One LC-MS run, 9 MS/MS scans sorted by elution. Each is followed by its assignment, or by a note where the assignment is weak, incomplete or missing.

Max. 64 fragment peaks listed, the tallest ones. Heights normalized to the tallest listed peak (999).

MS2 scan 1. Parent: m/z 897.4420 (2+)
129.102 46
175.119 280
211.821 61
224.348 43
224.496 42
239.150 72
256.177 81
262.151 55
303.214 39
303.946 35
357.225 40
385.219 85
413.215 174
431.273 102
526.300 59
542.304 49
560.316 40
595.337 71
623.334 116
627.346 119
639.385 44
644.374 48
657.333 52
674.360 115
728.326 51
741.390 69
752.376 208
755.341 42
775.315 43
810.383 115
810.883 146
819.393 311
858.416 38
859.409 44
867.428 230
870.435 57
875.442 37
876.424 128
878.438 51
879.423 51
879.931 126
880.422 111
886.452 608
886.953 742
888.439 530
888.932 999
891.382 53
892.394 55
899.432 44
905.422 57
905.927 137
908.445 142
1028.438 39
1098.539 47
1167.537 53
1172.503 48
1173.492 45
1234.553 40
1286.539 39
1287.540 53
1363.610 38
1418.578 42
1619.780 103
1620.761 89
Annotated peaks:
175.119,y1 +R
303.214,y2 +K
431.273,y3 +Q
560.316,y4 +E
674.360,y5 +N
1167.537,y9
256.177,b2 +VR
385.219,b3 +E
627.346,b5 +LE
741.390,b6 +N
870.435,b7 +E
1363.610,b11
1619.780,b13 +QK
810.383,b13++
542.304,y4-H2O
657.333,y5-NH3
239.150,b2-NH3
357.225,a3
888.439,parent-H2O++
888.932,parent-NH3++
810.883,b13++ iso1
Peptide call: VRELENEVENEQKR, carrying a sodium ion in place of a proton (+21.982 Da) at an undetermined site
Confidence in the match: 90%
Protein's organism: Mus musculus

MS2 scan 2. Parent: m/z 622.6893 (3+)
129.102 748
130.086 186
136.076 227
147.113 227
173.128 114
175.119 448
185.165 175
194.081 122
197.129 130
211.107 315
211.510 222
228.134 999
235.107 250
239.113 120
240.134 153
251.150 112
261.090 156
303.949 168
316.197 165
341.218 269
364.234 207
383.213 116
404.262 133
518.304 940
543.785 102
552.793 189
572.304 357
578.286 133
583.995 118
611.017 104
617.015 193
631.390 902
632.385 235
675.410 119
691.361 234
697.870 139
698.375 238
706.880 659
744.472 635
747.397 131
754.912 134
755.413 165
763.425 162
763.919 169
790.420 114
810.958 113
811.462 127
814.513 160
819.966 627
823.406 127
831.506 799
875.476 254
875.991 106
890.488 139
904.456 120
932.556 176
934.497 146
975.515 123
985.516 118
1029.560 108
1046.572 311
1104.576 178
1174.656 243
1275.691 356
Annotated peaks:
147.113,y1 +K
316.197,y5++
744.472,y6 +L
831.506,y7 +S
932.556,y8 +T
1046.572,y9 +N
1174.656,y10 +Q
1275.691,y11 +T
706.880,y12++ +H
763.425,y13++ +L
819.966,y14++ +L
228.134,b2 +VQ
341.218,b3 +L
934.497,b8
129.102,y1-H2O
130.086,y1-NH3
1029.560,y9-NH3
697.870,y12-H2O++
698.375,y12-NH3++
754.912,y13-NH3++
810.958,y14-H2O++
811.462,y14-NH3++
875.476,y15-NH3++
211.107,b2-NH3
1104.576,b10-H2O
552.793,b10-H2O++
617.015,parent-NH3+++
239.113,int(HT)
251.150,int(LH)
364.234,int(LLH)
755.413,y13-NH3++ iso1
Peptide call: VQLLHTQNTSLINT[Formyl]KK
Confidence in the match: 85%
Order not fixed by the main ion series: V1-Q2, I12-K15

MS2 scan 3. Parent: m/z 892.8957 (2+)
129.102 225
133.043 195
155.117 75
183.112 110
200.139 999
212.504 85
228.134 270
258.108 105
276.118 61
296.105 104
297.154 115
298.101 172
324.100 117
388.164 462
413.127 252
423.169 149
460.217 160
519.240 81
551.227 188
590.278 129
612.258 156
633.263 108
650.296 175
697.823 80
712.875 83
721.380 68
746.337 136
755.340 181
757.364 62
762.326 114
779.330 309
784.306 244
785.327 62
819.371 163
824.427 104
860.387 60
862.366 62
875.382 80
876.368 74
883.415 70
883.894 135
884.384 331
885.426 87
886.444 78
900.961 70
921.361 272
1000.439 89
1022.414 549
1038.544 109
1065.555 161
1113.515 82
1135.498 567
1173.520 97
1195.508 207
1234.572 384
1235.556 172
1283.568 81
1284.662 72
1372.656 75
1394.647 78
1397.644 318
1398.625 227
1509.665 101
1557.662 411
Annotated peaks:
276.118,y2 +QE
413.127,y3 +D[Cation:Na]
612.258,y5 +AK
784.306,y7 +GD
921.361,y8 +H
1022.414,y9 +T
1135.498,y10 +I
1234.572,y11 +V
1557.662,y13 +C[Carbamidomethyl]Y
779.330,y13++
228.134,b2 +NI
388.164,b3 +C[Carbamidomethyl]
551.227,b4 +Y
650.296,b5 +V
1173.520,b10
1372.656,b12 +AK
1509.665,b13 +D[Cation:Na]
755.340,b13++
819.371,b14++ +Q
258.108,y2-H2O
633.263,b5-NH3
746.337,b13-H2O++
200.139,a2
883.894,parent-H2O++
884.384,parent-NH3++
296.105,int(C[Carbamidomethyl]Y-CO)
324.100,int(C[Carbamidomethyl]Y)
423.169,int(C[Carbamidomethyl]YV)
133.043,immonium C(cam)
Peptide call: NIC[Carbamidomethyl]YVITHGDAKDQE and a sodium ion in place of a proton (+21.982 Da), position not fixed by the fragments
Confidence in the match: 90%

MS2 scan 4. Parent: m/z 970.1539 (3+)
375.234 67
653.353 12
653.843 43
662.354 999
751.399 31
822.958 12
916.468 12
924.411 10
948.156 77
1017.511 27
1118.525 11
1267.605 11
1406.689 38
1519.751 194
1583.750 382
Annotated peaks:
375.234,y3 +VTR
916.468,y8
662.354,y12++
1583.750,b15
653.353,y12-H2O++
653.843,y12-NH3++
1519.751,b15-CH4SO
948.156,parent-CH4SO+++
Peptide call: ASEASRPIM[Oxidation]AQNPVDPPGRPEVTDVTR at M+2
Confidence in the match: 55%

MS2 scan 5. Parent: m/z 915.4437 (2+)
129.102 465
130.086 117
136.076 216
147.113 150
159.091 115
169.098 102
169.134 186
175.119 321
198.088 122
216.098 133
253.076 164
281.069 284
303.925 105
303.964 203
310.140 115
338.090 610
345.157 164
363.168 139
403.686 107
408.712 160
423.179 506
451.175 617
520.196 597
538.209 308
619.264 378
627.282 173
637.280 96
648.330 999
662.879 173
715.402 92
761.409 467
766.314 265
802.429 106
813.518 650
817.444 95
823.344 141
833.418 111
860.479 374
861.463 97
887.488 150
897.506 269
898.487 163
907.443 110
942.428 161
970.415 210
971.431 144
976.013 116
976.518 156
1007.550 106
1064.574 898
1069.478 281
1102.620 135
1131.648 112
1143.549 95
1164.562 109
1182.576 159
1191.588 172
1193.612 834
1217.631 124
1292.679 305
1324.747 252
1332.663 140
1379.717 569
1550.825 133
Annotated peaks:
175.119,y1 +R
648.330,y6
761.409,y7 +L
860.479,y8 +V
1007.550,y9 +F
1064.574,y10 +G
1193.612,y11 +E
1292.679,y12 +V
1379.717,y13 +S
281.069,b2 +C[Pyro-carbamidomethyl]H
338.090,b3 +G
451.175,b4 +L
538.209,b5 +S
637.280,b6 +V
766.314,b7 +E
823.344,b8 +G
970.415,b9 +F
1069.478,b10 +V
1182.576,b11 +L
520.196,b5-H2O
619.264,b6-H2O
1164.562,b11-H2O
253.076,a2
423.179,a4
Peptide call: C[Pyro-carbamidomethyl]HGLSVEGFVLPSSTTR
Confidence in the match: 75%

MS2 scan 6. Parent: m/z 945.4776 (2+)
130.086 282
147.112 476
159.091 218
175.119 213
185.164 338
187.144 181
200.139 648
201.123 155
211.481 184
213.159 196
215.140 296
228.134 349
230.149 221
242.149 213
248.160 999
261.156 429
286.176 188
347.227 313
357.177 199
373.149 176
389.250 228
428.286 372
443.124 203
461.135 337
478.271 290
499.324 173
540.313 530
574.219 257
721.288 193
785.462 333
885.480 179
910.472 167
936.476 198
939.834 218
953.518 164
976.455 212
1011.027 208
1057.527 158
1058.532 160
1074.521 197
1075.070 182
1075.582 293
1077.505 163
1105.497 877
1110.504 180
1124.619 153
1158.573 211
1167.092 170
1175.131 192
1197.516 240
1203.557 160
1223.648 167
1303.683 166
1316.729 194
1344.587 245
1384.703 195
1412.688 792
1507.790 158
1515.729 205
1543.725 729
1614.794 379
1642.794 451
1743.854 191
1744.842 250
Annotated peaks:
147.112,y1 +K
248.160,y2 +T
347.227,y3 +V
478.271,y4 +M
785.462,y7 +PPI
1316.729,y11
461.135,b4
574.219,b5 +L
721.288,b6 +F
976.455,b8 +VR
1105.497,b9 +E
1412.688,b12 +PPI
1543.725,b13 +M
1642.794,b14 +V
1743.854,b15 +T
130.086,y1-NH3
230.149,y2-H2O
443.124,b4-H2O
1077.505,a9
1515.729,a13
1614.794,a14
936.476,parent-H2O++
201.123,int(VT)
1744.842,b15 iso1
Peptide call: C[Pyro-carbamidomethyl]STELFVREPPIMVTK
Confidence in the match: 70%

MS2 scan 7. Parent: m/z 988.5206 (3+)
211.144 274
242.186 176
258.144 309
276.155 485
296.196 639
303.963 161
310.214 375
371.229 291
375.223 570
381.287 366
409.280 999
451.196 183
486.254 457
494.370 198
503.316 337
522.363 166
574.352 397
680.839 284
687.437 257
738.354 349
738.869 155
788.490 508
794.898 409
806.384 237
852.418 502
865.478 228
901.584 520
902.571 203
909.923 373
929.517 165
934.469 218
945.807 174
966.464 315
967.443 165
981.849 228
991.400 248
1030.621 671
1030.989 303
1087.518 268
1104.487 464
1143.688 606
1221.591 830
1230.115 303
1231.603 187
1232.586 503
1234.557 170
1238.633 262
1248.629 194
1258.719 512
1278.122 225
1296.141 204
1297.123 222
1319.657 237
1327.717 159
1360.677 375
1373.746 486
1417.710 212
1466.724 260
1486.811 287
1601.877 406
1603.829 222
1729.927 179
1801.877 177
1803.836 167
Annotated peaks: none
Peptide call: no peptide assigned

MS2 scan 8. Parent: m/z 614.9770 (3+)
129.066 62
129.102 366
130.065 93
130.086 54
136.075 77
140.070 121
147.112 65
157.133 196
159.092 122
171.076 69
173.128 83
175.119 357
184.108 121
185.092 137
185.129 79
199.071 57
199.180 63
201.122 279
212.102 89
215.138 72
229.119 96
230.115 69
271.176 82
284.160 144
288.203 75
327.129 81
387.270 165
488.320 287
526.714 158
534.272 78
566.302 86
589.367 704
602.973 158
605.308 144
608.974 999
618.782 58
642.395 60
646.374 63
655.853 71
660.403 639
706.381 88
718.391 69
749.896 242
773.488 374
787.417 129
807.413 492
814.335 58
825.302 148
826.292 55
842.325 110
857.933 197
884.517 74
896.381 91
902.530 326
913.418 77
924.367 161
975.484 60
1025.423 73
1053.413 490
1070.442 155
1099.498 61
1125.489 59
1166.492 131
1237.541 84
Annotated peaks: none
Peptide call: unassigned

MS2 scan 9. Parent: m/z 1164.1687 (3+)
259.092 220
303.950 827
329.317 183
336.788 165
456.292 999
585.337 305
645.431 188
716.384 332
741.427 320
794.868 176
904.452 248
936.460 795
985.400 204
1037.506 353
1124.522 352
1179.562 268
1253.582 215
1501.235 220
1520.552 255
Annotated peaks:
456.292,y4
585.337,y5 +E
716.384,y6 +M
936.460,y8 +GY
1037.506,y9 +T
1124.522,y10 +S
1253.582,y11 +E
1520.552,b14
259.092,int(EE)
Peptide call: AGEEVEGDEDENM[Oxidation]VYYFLEESTGYMEPALR at M+2
Confidence in the match: 85%
Protein's organism: Mus musculus; Order not fixed by the main ion series: A1-V14, Y15-E19, G23-Y24, P27-R30

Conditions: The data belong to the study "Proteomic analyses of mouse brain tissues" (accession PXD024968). The sample was sourced from Mus musculus. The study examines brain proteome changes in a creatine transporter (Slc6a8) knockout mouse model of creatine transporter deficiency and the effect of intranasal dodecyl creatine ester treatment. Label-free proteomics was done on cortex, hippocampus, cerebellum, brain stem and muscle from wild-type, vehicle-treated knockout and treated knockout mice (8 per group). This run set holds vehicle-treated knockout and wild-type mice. Protease: trypsin. Note that the data were acquired on Q Exactive HF with HCD fragmentation.